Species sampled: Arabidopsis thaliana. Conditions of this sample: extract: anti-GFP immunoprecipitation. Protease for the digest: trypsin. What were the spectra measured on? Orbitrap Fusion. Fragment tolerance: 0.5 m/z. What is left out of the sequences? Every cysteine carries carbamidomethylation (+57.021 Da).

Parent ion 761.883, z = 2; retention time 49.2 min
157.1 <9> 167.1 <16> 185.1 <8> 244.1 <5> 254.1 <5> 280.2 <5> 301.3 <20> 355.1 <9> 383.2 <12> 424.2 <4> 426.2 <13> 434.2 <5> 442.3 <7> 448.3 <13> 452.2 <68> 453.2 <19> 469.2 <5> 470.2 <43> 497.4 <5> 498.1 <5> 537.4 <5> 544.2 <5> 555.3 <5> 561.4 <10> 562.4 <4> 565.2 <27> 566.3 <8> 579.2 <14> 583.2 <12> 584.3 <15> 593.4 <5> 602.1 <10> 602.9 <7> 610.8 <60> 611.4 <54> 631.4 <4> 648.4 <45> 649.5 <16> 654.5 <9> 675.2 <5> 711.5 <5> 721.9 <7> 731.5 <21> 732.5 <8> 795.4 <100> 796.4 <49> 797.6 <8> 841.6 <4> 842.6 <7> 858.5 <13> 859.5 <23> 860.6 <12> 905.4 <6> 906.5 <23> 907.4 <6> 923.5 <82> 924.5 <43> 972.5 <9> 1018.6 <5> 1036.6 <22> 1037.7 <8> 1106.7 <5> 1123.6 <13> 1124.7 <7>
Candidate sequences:
#1 QSSPSLQFSLM[+15.9949]GPK (99%)
Mods: oxidation on M11
Elemental formula: C66H107N17O22S
Cleavages seen: 11 of 13
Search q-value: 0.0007
Measured neutral mass: 1521.751 Da
Peak annotations: 795.4 (y7), 923.5 (y8), 610.8 (y11^2+), 796.4 (y7 isotope), 648.4 (y6), 470.2 (b5-17), 924.5 (y8 isotope), 906.5 (y8-17), 1036.6 (y9), 301.3 (y3), 649.5 (y6 isotope), 858.5 (b8-17), 448.3 (y4), 1123.6 (y10), 383.2 (b4-17), 583.2 (b6-17), 561.4 (y5), 654.5 (y12^2+), 1037.7 (y9 isotope), 1124.7 (y10 isotope), 905.4 (y8-18), 907.4 (y8-17 isotope), 244.1 (y2), 711.5 (b7-17), 1106.7 (y10-17), 469.2 (b5-18), 1018.6 (y9-18), 631.4 (y6-17)